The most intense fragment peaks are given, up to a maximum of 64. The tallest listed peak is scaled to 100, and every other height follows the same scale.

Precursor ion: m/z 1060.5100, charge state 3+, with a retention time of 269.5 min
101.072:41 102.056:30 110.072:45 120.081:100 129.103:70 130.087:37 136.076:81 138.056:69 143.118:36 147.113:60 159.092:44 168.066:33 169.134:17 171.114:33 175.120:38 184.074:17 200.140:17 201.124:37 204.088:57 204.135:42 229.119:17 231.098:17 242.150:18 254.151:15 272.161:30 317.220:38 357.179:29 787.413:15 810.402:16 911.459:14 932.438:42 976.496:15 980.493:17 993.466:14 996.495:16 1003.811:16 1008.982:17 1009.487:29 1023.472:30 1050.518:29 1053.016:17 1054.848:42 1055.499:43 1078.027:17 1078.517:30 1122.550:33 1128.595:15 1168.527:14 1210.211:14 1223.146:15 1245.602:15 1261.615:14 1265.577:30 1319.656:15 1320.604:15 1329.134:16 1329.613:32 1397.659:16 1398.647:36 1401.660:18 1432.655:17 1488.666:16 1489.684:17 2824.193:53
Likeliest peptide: AVTLHDQGTAQWADLSSQFYLREEDIGK as its M+1 isotope
Confidence: moderate, 80%
Not ruled out: AVTLHDQGTAQWADLSSQ[Deamidated]FYLREEDIGK [very low, 5%]
Either deamidation, or the instrument picked a heavier isotope.
From protein: Ubiquitin-like modifier-activating enzyme 1 (UBA1, P22314)
Residues: 98-125
Organism: Homo sapiens
What each peak is (best match):
101.072 41 imm. Q
102.056 30 imm. E
110.072 45 imm. H
120.081 100 imm. F
129.103 70 y1-H2O
130.087 37 y1-NH3
136.076 81 imm. Y
138.056 69 n/a
143.118 36 a2
147.113 60 y1
159.092 44 imm. W
168.066 33 n/a
169.134 17 n/a
171.114 33 b2
175.120 38 n/a
184.074 17 n/a
200.140 17 n/a
201.124 37 n/a
204.088 57 n/a
204.135 42 y2
229.119 17 n/a
231.098 17 n/a
242.150 18 n/a
254.151 15 b3-H2O
272.161 30 b3
317.220 38 y3
357.179 29 n/a
787.413 15 n/a
810.402 16 n/a
911.459 14 n/a
932.438 42 n/a
976.496 15 b10-H2O
980.493 17 n/a
993.466 14 n/a
996.495 16 n/a
1003.811 16 n/a
1008.982 17 n/a
1009.487 29 n/a
1023.472 30 n/a
1050.518 29 n/a
1053.016 17 n/a
1054.848 42 n/a
1055.499 43 n/a
1078.027 17 n/a
1078.517 30 n/a
1122.550 33 b11
1128.595 15 n/a
1168.527 14 n/a
1210.211 14 n/a
1223.146 15 n/a
1245.602 15 n/a
1261.615 14 n/a
1265.577 30 n/a
1319.656 15 n/a
1320.604 15 n/a
1329.134 16 y23 2+
1329.613 32 n/a
1397.659 16 y24 2+
1398.647 36 n/a
1401.660 18 n/a
1432.655 17 n/a
1488.666 16 n/a
1489.684 17 n/a
2824.193 53 n/a

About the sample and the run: The sample material stems from Homo sapiens. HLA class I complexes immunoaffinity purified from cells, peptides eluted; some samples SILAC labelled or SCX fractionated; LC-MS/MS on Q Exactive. Recorded for this sample: material: cells; extract: HLA class I bound peptides (immunoprecipitation); fraction: SCX fraction 2. The fragmentation method was HCD.